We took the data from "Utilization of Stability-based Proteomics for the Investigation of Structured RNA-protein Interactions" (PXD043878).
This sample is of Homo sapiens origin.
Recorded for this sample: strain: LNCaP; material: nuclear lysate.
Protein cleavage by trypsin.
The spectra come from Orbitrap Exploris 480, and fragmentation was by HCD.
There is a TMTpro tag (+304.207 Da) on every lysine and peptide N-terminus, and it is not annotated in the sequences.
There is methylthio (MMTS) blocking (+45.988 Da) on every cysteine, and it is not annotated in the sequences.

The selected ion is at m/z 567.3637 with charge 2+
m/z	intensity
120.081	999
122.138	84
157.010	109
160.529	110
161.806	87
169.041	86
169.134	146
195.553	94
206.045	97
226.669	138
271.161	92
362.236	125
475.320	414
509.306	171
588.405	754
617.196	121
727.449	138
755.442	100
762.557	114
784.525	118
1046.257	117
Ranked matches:
- GLIPVFAL | high, 90%
Modifications: only the fixed ones | Formula: C50[13C]7H93N9[15N]2O12 | Calculated mass: 1132.7181 Da | Protein: Cleavage and polyadenylation specificity factor subunit 3 (CPSF3, Q9UKF6) | Residues: 236-243 | Species: Homo sapiens | Measured neutral mass: 1132.713 Da | Peptide ends: one end was not made by the enzyme | Residues the ladder does not order: P4-V5, F6-L8
Interpreted peaks:
120.081	999	immonium F
122.138	84	unknown
157.010	109	unknown
160.529	110	unknown
161.806	87	unknown
169.041	86	unknown
169.134	146	unknown
195.553	94	unknown
206.045	97	unknown
226.669	138	unknown
271.161	92	unknown
362.236	125	b1
475.320	414	b2
509.306	171	unknown
588.405	754	b3
617.196	121	unknown
727.449	138	unknown
755.442	100	unknown
762.557	114	unknown
784.525	118	b5
1046.257	117	unknown